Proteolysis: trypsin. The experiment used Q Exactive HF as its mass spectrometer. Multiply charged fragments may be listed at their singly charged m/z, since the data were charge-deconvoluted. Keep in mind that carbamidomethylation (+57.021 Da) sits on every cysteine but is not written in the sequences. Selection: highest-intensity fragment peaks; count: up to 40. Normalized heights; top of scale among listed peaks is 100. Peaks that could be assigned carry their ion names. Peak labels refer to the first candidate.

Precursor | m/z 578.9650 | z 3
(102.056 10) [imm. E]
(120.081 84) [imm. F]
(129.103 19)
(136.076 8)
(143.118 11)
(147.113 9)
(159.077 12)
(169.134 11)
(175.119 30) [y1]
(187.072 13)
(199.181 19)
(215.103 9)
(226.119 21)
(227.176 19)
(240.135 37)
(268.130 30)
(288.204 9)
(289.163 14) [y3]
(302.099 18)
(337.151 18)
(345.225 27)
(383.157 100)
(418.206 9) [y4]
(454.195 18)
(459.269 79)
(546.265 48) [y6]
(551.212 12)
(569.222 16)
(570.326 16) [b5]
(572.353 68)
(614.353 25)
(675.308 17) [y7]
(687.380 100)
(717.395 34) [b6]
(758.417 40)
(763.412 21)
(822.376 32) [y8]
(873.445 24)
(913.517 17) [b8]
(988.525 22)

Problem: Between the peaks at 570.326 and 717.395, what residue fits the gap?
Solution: The separation is 147.069, consistent with phenylalanine (F) at residue mass 147.068.

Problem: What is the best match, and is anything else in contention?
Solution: KIEQAFPVFEGAEGGR, probability 99%

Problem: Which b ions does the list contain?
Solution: b5, b6 and b8.

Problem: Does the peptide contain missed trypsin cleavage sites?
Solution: Yes: after K1 (1 in all).